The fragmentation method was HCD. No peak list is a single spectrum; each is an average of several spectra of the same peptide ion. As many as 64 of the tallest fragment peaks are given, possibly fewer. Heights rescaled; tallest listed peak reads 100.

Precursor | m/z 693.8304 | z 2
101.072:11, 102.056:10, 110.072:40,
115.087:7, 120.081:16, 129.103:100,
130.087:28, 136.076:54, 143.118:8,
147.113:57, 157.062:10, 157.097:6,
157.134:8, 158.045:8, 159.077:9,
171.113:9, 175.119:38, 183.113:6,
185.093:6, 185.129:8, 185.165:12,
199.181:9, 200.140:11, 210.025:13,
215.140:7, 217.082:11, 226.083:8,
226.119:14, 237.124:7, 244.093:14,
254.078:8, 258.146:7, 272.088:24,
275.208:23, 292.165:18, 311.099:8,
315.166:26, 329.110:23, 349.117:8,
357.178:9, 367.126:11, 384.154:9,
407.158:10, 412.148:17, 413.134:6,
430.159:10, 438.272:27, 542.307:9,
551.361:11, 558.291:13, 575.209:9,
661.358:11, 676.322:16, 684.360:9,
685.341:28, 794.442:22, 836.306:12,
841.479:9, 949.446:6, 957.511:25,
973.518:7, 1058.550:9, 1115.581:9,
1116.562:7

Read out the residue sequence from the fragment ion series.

The precursor, m/z 693.8304 with charge state 2+, has neutral mass 1385.646 Da.

Take water plus a proton (19.018) as the start and read the y series from the C-terminus:
y1 147.113: +128.095 = K
y2 275.208: +128.095 = K
y3 438.272: +163.064 = Y
y4 551.361: +113.089 = L/I
y6 794.442: +243.081 = a gap (could be D + Q, or E + N, or G + W, in either order)
y7 957.511: +163.069 = Y
y8 1058.550: +101.039 = T
y9 1115.581: +57.031 = G
Gap from the last y ion to MH+: 271.07 = a gap, not read here

From the N-terminus, the b series, with one proton (1.007) as its origin:
b1 158.045: +157.038 = E with the terminal +27.99
b2 272.088: +114.043 = N
b3 329.110: +57.022 = G
b4 430.159: +101.049 = T
b(n) 836.306: +406.147 = a gap, not read here

These steps get as far as (fo)-ENGTY<243.081>LYKK, leaving the gaps open. Read L as L or I.

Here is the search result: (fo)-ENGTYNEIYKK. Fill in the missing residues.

243.081 Da is NE, whose residues add up to 243.086.
Whole peptide: calculated 1385.646 Da, measured 1385.646.

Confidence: 99%
Marked peaks: 102.056 (imm E) | 129.103 (y1-H2O) | 130.087 (y1-NH3) | 136.076 (imm Y) | 147.113 (y1) | 158.045 (b1) | 159.077 (internal-GT) | 244.093 (a2) | 254.078 (b2-H2O) | 272.088 (b2) | 275.208 (y2) | 292.165 (internal-YK) | 311.099 (b3-H2O) | 329.110 (b3) | 357.178 (internal-NEI) | 407.158 (internal-YNE) | 412.148 (b4-H2O) | 413.134 (b4-NH3) | 430.159 (b4) | 438.272 (y3) | 551.361 (y4) | 558.291 (y9(2+)) | 575.209 (b5-H2O) | 794.442 (y6) | 836.306 (b7) | 957.511 (y7) | 1058.550 (y8) | 1115.581 (y9)